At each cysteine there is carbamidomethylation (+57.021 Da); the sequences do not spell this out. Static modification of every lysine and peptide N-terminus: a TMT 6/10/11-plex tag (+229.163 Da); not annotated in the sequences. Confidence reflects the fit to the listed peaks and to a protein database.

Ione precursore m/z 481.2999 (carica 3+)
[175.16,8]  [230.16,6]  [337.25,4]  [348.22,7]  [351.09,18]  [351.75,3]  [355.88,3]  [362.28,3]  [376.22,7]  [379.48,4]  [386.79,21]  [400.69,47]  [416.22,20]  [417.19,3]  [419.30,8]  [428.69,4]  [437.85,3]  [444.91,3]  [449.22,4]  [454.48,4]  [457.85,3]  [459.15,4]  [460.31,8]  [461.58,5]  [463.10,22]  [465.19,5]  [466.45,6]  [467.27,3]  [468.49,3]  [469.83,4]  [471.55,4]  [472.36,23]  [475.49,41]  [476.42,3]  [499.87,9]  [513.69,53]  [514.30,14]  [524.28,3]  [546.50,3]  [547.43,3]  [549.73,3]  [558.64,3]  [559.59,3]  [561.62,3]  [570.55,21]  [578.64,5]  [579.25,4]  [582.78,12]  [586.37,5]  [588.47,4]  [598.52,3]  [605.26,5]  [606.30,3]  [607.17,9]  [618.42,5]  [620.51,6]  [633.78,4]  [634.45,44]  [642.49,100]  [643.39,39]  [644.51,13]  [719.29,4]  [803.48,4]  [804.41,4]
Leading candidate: NKVPELQR
Estimated confidence: high
Modifications: only the fixed ones | Molecular formula: C58[13C]8H114N16[15N]2O17 | Error: -2.8 ppm | Explained intensity: 56% | Bond coverage: 5 of 7 | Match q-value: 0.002 | Neutral mass: 1440.878 Da | Order taken from the database: N1-K2, P4-E5
Fragment assignments: y5 (642.49), b5^2 (513.69), b3^2 (400.69), b7^2 (634.45), precursor-H2O^3 (475.49), y5 13C (643.39), b6^2 (570.55), y3 (416.22), b2^2 (351.09), y1 (175.16), y3 13C (417.19)

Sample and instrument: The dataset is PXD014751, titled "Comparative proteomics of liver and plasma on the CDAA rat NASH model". The sample under study is from Rattus norvegicus. Experimental condition: strain: Han Wistar (RjHan:WI); time: 12 weeks on diet; diet: CDAA and CSAA animals mixed in one TMT plex. Enzyme: trypsin. Setup: Orbitrap Fusion Lumos, CID. Fragments were measured at unit resolution, so match them within 0.5 m/z.